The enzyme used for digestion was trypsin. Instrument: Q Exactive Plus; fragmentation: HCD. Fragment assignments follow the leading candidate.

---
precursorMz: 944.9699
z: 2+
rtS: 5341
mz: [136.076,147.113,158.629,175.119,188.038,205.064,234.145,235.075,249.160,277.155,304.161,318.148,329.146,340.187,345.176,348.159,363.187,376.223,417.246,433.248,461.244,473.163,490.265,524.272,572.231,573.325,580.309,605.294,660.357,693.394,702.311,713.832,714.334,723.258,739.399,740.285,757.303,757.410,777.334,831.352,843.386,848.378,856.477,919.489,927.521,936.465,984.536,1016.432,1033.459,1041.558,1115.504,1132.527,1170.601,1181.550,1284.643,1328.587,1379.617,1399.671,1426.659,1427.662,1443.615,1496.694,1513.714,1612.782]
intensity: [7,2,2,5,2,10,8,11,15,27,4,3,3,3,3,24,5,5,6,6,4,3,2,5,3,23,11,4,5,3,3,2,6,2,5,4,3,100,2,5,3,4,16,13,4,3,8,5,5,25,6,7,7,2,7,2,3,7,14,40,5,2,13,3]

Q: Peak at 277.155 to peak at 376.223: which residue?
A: The observed gap, 99.068, agrees with the residue mass of valine (V), 99.068.

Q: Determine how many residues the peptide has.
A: It contains 18 residues.

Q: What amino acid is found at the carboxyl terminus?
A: Lysine (K).

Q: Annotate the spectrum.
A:
| m/z | ion |
|---|---|
| 147.113 | y1 +K |
| 234.145 | y2 +S |
| 363.187 | y3 +E |
| 573.325 | y5 +PL |
| 660.357 | y6 +S |
| 757.410 | y7 +P |
| 856.477 | y8 +V |
| 927.521 | y9 +A |
| 984.536 | y10 +G |
| 1041.558 | y11 +G |
| 1170.601 | y12 +E |
| 1284.643 | y13 +N |
| 1399.671 | y14 +D |
| 1513.714 | y15 +N |
| 1612.782 | y16 +V |
| 277.155 | b2 +YL |
| 376.223 | b3 +V |
| 490.265 | b4 +N |
| 605.294 | b5 +D |
| 848.378 | b7 +NE |
| 1033.459 | b10 +GGA |
| 1132.527 | b11 +V |
| 345.176 | y3-H2O |
| 739.399 | y7-H2O |
| 1496.694 | y15-NH3 |
| 702.311 | b6-NH3 |
| 831.352 | b7-NH3 |
| 1016.432 | b10-NH3 |
| 1115.504 | b11-NH3 |
| 249.160 | a2 |
| 329.146 | internal-VND |
| 340.187 | internal-PLE |
| 473.163 | internal-NDNE |
| 524.272 | internal-PSPLE |
| 136.076 | Y immonium |

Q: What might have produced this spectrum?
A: YLVNDNEGGAVPSPLESK 99%

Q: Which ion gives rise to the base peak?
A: Peak m/z 757.410 -> y7: the last 7 residues (PSPLESK), charge 1+.

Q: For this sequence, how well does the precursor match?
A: Referenced to the computed m/z of 944.9680, the error is +2.0 ppm.